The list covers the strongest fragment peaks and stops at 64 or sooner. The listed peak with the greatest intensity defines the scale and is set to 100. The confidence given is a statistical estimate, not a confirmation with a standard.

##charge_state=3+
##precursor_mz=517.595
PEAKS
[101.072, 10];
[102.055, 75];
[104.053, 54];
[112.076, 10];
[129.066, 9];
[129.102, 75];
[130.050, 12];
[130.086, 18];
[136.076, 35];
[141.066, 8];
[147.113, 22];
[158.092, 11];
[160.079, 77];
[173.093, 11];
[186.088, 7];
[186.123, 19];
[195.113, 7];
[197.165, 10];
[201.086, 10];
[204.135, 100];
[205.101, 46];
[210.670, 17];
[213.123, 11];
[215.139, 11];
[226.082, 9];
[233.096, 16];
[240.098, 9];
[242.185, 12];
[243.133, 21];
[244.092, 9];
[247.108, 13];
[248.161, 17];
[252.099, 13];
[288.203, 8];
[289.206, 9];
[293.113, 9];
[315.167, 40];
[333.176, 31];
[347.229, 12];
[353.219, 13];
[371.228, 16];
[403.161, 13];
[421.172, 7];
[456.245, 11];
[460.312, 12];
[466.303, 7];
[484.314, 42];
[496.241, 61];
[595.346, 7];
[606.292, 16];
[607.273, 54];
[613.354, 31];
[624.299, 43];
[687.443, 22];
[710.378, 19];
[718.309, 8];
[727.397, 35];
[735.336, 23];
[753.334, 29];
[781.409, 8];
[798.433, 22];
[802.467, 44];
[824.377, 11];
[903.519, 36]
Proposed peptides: {"KLELENAEQYEGK": "secure"}
Modifications: none; Monoisotopic mass: 1549.7624 Da; Matched intensity: 67%; Cleavages seen: 11 of 12; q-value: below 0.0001; Protein match: Ferredoxin--NADP reductase 2 (yumC, O05268); Location: 128-140; Order not shown by the fragments: K1-L2
Labelled peaks:
y1: 147.11
y2: 204.14
y3: 333.18
y4: 496.24
y5: 624.30
y6: 753.33
y7: 824.38
b2: 242.19
b3: 371.23
b4: 484.31
b5: 613.35
b6: 727.40
b7: 798.43
y1-H2O: 129.10
y1-NH3: 130.09
y2-H2O: 186.12
y3-H2O: 315.17
y5-H2O: 606.29
y5-NH3: 607.27
y6-H2O: 735.34
b3-H2O: 353.22
b4-H2O: 466.30
b5-H2O: 595.35
b6-NH3: 710.38
b7-NH3: 781.41
internal-NA-CO: 158.09
internal-AE-CO: 173.09
internal-NA: 186.09
internal-AE: 201.09
internal-LE-CO: 215.14
internal-EN-H2O: 226.08
internal-LE: 243.13
internal-EN: 244.09
internal-YE: 293.11
internal-EQY-H2O: 403.16
internal-EQY: 421.17
imm Q: 101.07
imm E: 102.06
imm Y: 136.08

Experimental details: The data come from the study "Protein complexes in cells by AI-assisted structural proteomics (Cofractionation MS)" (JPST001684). Sample from Bacillus subtilis subsp. subtilis str. 168. Recorded for this sample: strain: 168. The enzyme used for digestion was trypsin. Data acquired on Q Exactive.